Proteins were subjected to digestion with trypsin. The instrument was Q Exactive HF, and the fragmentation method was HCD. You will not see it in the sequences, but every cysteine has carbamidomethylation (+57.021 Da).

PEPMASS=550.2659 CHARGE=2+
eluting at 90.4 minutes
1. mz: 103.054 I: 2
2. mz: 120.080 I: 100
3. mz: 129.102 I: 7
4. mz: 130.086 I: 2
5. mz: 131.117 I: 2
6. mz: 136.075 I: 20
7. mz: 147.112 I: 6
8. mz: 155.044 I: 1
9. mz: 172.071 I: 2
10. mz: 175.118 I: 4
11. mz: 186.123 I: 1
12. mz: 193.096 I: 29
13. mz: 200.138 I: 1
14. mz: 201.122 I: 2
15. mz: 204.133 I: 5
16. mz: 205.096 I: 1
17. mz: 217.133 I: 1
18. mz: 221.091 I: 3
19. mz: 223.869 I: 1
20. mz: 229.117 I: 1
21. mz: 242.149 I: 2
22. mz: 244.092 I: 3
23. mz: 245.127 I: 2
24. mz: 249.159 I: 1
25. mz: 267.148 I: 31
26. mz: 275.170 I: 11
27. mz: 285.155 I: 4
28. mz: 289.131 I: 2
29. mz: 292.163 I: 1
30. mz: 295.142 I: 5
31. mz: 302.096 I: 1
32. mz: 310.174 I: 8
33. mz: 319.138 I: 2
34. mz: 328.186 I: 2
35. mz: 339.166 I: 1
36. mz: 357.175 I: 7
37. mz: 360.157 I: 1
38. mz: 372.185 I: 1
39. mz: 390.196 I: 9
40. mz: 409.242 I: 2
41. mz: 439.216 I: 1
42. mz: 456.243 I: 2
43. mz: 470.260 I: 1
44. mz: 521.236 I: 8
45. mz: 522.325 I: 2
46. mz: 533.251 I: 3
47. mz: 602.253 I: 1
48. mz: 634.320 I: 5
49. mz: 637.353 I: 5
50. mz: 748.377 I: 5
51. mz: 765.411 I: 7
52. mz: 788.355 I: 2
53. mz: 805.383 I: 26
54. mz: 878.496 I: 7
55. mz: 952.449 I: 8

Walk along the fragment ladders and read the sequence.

Neutral precursor mass: 1098.517 Da, from m/z 550.2659 at charge 2+.

With water plus a proton (19.018) as the starting point, the y ladder from the C-terminus reads:
y1 147.112: +128.094 = K
y2 204.133: +57.021 = G
y3 275.170: +71.037 = A
y4 390.196: +115.026 = D
y5 521.236: +131.040 = M
y6 634.320: +113.084 = L/I
y8 805.383: +171.063 = possibly G + N (order not shown)
y9 952.449: +147.066 = F
From the final y ion to the whole peptide (MH+): 147.08 = F

These singly charged ions give only part of the sequence: FF(171.063 Da)LMDAGK. I and L are not distinguished.

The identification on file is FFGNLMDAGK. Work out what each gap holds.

The gap of 171.063 is GN, calculated 171.064.
Its calculated mass is 1098.517 Da, and the precursor gives 1098.517.

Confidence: high
Assigned peaks: 120.080: Imm-F, 129.102: y(1)-H2O, 130.086: y(1)-NH3, 147.112: y(1), 172.071: internal GN, 186.123: y(2)-H2O, 204.133: y(2), 205.096: internal FG, 244.092: internal DAG, 267.148: a(2), 275.170: y(3), 285.155: internal GNL, 295.142: b(2), 319.138: internal FGN, 360.157: internal LMD, 372.185: y(4)-H2O, 390.196: y(4), 521.236: y(5), 634.320: y(6), 788.355: y(8)-NH3, 805.383: y(8), 952.449: y(9)
Probable co-eluting peptide: GYLQDLVYK, 2+, precursor 549.80. Ions: 221.091: b(2), 310.174: y(2), 409.242: y(3), 522.325: y(4), 637.353: y(5), 765.411: y(6), 878.496: y(7)